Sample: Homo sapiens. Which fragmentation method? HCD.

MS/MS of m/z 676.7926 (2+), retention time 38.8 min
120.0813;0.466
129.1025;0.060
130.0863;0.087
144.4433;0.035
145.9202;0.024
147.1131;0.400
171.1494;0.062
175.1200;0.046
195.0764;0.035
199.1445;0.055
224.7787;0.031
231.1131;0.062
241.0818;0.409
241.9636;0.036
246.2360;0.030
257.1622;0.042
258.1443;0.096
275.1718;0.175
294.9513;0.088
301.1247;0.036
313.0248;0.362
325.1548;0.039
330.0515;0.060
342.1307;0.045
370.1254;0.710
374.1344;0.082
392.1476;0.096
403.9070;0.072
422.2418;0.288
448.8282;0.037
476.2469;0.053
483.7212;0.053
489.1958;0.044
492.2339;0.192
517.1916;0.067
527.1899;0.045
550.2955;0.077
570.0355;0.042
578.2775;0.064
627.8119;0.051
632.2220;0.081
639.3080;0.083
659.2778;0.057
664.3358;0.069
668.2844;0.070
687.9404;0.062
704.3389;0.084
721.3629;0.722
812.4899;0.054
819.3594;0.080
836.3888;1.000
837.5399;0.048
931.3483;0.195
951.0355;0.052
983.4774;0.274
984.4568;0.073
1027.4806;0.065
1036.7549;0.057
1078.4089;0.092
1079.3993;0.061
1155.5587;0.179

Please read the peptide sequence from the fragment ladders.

The precursor is at m/z 676.7926, its charge is 2+, and its neutral mass is 1351.571 Da.

y ions read from the C-terminal end; the starting point is water plus a proton (19.018):
y1 147.1131: +128.0953 = K
y2 275.1718: +128.0587 = Q
y3 422.2418: +147.0700 = F
y4 550.2955: +128.0537 = Q
y5 664.3358: +114.0403 = N
y6 721.3629: +57.0271 = G
y7 836.3888: +115.0259 = D
Between the last y ion and the whole peptide (MH+): 516.19 = a gap (residues unknown)

Reading the b ions from the N-terminus, with a proton (1.007) as the start:
b(n) 241.0818: +240.0745 = a gap (residues unknown)
b(n) 370.1254: +129.0436 = E
b(n) 517.1916: +147.0662 = F
b(n) 632.2220: +115.0304 = D
b(n) 931.3483: +299.1263 = a gap (residues unknown)
b(n) 1078.4089: +147.0606 = F
From the last b ion up to MH+ less water: 256.16 = possibly K + Q (order not shown)

The steps fix <240.0745>EFDGNQFQK, where a mass stands for residues that they leave open.

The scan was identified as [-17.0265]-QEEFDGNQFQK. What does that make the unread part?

[-17.0265]-QE accounts for the 240.0745 gap (calc. 240.075).
Calculated mass 1351.568 Da; observed 1351.571 Da.

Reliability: very strong, 99%
Assignments: 120.08: immonium F | 129.10: y1-H2O | 130.09: y1-NH3 | 147.11: y1 | 241.08: b2 | 257.16: y2-H2O | 258.14: y2-NH3 | 275.17: y2 | 342.13: a3 | 370.13: b3 | 374.13: internal EFD-H2O | 392.15: internal EFD | 422.24: y3 | 483.72: y8-NH3^2 | 489.20: a4 | 492.23: y8^2 | 517.19: b4 | 550.30: y4 | 632.22: b5 | 664.34: y5 | 668.28: p-NH3^2 | 704.34: y6-NH3 | 721.36: y6 | 819.36: y7-NH3 | 836.39: y7 | 931.35: b8 | 1078.41: b9